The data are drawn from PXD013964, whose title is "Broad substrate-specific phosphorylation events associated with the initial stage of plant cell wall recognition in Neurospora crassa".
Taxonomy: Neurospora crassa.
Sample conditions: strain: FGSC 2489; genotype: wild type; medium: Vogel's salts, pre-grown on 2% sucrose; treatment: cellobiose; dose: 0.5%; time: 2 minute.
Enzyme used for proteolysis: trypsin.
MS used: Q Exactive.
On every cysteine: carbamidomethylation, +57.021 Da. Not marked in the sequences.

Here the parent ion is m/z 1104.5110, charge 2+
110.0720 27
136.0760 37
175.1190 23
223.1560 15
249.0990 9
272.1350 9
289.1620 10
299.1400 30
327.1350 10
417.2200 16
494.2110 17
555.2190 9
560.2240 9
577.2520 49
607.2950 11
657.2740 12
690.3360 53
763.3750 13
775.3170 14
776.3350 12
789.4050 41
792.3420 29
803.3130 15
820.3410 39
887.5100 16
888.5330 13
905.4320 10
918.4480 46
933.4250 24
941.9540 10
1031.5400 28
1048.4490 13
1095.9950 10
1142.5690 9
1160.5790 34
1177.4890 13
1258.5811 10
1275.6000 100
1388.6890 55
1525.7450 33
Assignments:
175.1190,y1
289.1620,y2
417.2200,y3
577.2520,y4
690.3360,y5
789.4050,y6
918.4480,y7
1031.5400,y8
1160.5790,y9
1275.6000,y10
1388.6890,y11
1525.7450,y12
763.3750,y12^2
327.1350,b2
555.2190,b5
820.3410,b7
933.4250,b8
1048.4490,b9
1177.4890,b10
272.1350,y2-NH3
560.2240,y4-NH3
1142.5690,y9-H2O
1258.5811,y10-NH3
803.3130,b7-NH3
299.1400,a2
792.3420,a7
905.4320,a8
1095.9950,parent-NH3^2
110.0720,immonium H
136.0760,immonium Y
Rank 1: YYGGNQHIDEIEVLCQNR
Estimated confidence: confident, 99%
Calculated mass: 2207.0066 Da | Precursor error: +0.4 ppm | Bond coverage: 14 of 17 | Neutral mass: 2207.007 Da